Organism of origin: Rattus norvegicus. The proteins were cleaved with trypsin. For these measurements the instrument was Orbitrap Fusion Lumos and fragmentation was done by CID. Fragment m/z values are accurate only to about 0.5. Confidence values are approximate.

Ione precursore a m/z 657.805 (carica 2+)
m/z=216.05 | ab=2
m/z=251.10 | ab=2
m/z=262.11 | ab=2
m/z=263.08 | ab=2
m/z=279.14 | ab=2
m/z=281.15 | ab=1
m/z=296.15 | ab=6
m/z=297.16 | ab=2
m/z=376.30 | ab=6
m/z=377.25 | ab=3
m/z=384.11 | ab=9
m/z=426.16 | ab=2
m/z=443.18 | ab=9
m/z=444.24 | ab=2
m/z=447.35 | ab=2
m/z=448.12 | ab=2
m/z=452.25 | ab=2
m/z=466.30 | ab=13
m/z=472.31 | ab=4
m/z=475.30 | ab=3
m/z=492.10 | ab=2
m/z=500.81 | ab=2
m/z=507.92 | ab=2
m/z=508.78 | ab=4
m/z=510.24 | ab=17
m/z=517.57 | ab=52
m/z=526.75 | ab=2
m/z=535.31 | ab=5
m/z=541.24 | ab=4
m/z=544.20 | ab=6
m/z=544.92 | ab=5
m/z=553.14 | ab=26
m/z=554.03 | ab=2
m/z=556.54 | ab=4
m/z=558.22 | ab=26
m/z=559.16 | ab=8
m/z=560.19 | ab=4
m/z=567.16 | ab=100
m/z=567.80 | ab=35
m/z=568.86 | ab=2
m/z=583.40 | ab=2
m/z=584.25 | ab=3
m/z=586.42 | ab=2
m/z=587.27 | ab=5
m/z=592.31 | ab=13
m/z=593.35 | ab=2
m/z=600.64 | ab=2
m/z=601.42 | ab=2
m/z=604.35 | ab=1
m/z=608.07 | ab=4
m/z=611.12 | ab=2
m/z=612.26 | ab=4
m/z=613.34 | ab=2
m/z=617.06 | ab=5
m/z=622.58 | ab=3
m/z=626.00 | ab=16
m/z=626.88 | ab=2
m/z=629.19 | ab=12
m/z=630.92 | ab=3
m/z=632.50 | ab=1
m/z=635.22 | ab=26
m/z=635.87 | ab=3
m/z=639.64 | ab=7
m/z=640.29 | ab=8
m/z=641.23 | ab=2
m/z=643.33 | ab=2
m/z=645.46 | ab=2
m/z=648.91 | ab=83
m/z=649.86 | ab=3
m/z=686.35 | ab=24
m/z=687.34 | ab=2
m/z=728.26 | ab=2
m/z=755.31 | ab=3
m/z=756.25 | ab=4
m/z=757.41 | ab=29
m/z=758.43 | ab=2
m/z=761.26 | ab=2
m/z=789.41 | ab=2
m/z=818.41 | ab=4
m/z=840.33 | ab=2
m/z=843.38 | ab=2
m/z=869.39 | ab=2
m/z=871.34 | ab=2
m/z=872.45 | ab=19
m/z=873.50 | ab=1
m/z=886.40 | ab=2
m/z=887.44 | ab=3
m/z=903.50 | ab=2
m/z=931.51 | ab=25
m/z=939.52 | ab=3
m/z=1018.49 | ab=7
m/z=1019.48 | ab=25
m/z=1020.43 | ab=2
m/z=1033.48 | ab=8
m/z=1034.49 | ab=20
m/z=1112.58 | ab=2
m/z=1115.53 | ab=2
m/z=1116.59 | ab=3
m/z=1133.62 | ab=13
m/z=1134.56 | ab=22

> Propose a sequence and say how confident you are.
(+229.16)-LEDVADM(+15.99)NY (99%)

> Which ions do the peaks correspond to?
y2: 296.15
y3: 443.18
b2: 472.31
y4-NH3: 541.24
y4: 558.22
y4 isotope: 559.16
b3: 587.27
y5-NH3: 612.26
y5-NH3 isotope: 613.34
y5: 629.19
precursor-H2O 2+: 648.91
b4: 686.35
b4 isotope: 687.34
y6: 728.26
b5: 757.41
b5 isotope: 758.43
y7: 843.38
b6: 872.45
b6 isotope: 873.50
b7: 1019.48
b7 isotope: 1020.43
b8-H2O: 1115.53
b8-NH3: 1116.59
b8: 1133.62

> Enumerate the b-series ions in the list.
b2, b3, b4, b5, b6, b7 and b8.

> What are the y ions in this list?
y2, y3, y4, y5, y6 and y7.

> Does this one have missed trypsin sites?
Zero.

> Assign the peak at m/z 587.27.
m/z 587.27: b3, the first 3 residues (LED), charge 1+.